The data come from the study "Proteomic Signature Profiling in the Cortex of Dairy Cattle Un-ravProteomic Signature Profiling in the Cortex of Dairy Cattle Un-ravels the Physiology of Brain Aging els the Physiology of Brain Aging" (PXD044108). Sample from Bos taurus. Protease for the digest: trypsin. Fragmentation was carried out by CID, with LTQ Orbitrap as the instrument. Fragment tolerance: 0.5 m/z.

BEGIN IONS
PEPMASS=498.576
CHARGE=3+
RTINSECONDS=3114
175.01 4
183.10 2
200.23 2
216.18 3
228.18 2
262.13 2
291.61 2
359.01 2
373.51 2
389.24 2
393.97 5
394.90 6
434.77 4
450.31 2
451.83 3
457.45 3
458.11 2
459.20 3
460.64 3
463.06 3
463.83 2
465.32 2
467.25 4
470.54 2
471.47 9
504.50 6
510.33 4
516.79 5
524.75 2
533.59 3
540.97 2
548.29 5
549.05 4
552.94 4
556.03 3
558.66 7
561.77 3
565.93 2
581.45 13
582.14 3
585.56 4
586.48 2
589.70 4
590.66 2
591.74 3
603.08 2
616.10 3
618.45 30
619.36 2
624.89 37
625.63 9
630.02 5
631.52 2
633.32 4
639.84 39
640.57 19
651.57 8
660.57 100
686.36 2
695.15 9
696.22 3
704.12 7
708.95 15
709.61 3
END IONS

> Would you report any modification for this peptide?
None.

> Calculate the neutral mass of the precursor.
1492.706 Da, the result of (m/z minus 1.00728) times 3.

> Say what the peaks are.
581.45 is y10++, 624.89 is y11++ +S, 660.57 is y12++ or b13++, 695.15 is y13-H2O++ or y13-NH3++

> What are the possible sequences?
SSASEDEAKAETIR
Confidence: 0.99

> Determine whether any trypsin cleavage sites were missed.
1, after K9.

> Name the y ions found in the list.
y10 and y11.

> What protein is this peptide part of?
Synapsin-2 (SYN2, A0AAA9SUQ0), residues 562 to 575.